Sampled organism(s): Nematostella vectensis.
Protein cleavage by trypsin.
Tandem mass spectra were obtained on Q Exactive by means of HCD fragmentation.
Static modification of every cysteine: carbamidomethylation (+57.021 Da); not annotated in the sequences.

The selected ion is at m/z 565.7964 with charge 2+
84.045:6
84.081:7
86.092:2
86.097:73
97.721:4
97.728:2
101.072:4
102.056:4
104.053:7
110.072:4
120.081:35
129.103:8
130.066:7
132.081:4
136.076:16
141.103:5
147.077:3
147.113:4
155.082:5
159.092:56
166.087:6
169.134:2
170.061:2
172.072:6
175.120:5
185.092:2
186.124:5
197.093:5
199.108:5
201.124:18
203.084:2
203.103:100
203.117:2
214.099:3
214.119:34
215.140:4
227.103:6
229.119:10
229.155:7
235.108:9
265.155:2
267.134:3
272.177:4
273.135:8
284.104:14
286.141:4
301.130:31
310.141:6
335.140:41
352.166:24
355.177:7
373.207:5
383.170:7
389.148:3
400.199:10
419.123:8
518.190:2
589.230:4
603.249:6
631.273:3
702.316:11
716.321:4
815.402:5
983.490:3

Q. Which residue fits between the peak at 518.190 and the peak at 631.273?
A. That is a gap of 113.083, so it matches leucine or isoleucine (L/I) (residue mass 113.084).

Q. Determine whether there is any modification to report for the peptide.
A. Modifications to report: none.

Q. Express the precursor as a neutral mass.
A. 1129.578 Da = 2 × (m/z − 1.00728).

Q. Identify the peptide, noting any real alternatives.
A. VCEEIAIIPS
Estimated confidence: 0.98
Other contenders: none in contention

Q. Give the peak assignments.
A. y2+ = 203.103 | immonium L/I = 86.097 | b6+ = 702.316 | internal-CEE = 419.123 | immonium E-H2O = 84.045 | b7+ = 815.402 | immonium E = 102.056 | b5+ = 631.273 | b3+ = 389.148 | y2-H2O+ = 185.092 | b4+ = 518.190

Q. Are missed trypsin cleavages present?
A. No missed cleavages.